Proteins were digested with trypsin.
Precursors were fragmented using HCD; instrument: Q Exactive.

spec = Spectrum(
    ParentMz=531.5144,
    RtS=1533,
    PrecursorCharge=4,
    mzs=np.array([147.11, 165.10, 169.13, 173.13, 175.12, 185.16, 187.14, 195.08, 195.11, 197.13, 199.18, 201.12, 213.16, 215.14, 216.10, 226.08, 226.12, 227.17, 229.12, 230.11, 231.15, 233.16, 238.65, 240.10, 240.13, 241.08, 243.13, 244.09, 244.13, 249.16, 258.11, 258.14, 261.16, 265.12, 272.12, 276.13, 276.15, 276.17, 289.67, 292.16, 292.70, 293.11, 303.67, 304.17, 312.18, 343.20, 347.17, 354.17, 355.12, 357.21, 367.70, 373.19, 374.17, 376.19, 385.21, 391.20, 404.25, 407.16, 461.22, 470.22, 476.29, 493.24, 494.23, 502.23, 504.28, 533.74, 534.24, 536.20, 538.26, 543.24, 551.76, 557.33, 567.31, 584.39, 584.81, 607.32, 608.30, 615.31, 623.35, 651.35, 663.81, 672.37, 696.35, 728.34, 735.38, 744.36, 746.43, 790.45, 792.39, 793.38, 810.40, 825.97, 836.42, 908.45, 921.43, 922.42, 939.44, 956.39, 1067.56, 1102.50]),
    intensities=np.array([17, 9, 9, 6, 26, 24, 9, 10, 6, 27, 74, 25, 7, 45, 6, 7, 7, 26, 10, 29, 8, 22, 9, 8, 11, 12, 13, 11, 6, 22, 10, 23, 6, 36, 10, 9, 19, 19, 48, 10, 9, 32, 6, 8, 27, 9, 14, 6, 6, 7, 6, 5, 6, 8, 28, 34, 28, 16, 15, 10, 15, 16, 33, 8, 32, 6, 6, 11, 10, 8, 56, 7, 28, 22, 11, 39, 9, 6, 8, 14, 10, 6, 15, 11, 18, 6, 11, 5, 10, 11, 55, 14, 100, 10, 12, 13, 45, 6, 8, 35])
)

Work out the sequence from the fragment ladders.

The precursor ion (m/z 531.5144, charge 4+) has a neutral mass of 2122.028 Da.

From the C-terminus, the y series, with water plus one proton (19.018) as its origin:
y1 147.11: +128.09 = K
y2 276.15: +129.04 = E
y3 404.25: +128.10 = K
y4 567.31: +163.06 = Y
y5 696.35: +129.04 = E
y6 810.40: +114.05 = N
y7 939.44: +129.04 = E
y8 1102.50: +163.06 = Y
Whole peptide (MH+) minus the last y ion: 1020.54 = an unassigned stretch

Stepping through the b ions from the N-terminus, beginning from a proton (1.007):
b2 276.17: +275.16 = tentatively F + K, order unknown
b3 391.20: +115.03 = D
b4 504.28: +113.08 = L/I
b5 651.35: +147.07 = F
b7 908.45: +257.10 = tentatively A + W, or C(+57.02) + P, or E + Q, order unknown

From b 908.45, y 1102.50 and the neutral mass: 113.09 = L/I

From these steps alone: {275.16}DLF{257.10}LYENEYKEK. L stands for leucine or isoleucine, which have the same mass.

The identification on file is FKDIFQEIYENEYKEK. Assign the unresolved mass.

- FK: calculated 275.163, observed 275.16
- QE: calculated 257.101, observed 257.10
Its calculated mass is 2122.026 Da, and the precursor gives 2122.028.

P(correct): 0.99
Peak labels:
| m/z | ion |
|---|---|
| 147.11 | y1 |
| 244.13 | b4-NH3^2+ |
| 258.14 | y2-H2O |
| 276.15 | y2 |
| 276.17 | b2 |
| 357.21 | int(KDI) |
| 373.19 | b3-H2O |
| 374.17 | b3-NH3 |
| 376.19 | int(DIF) |
| 391.20 | b3 |
| 404.25 | y3 |
| 407.16 | int(YEN) |
| 461.22 | y7-H2O^2+ |
| 470.22 | y7^2+ |
| 476.29 | a4 |
| 504.28 | b4 |
| 536.20 | int(YENE) |
| 543.24 | y8-NH3^2+ |
| 551.76 | y8^2+ |
| 567.31 | y4 |
| 608.30 | y9^2+ |
| 623.35 | a5 |
| 651.35 | b5 |
| 663.81 | y10-H2O^2+ |
| 696.35 | y5 |
| 728.34 | y11-NH3^2+ |
| 792.39 | y6-H2O |
| 810.40 | y6 |
| 908.45 | b7 |
| 921.43 | y7-H2O |
| 939.44 | y7 |
| 1102.50 | y8 |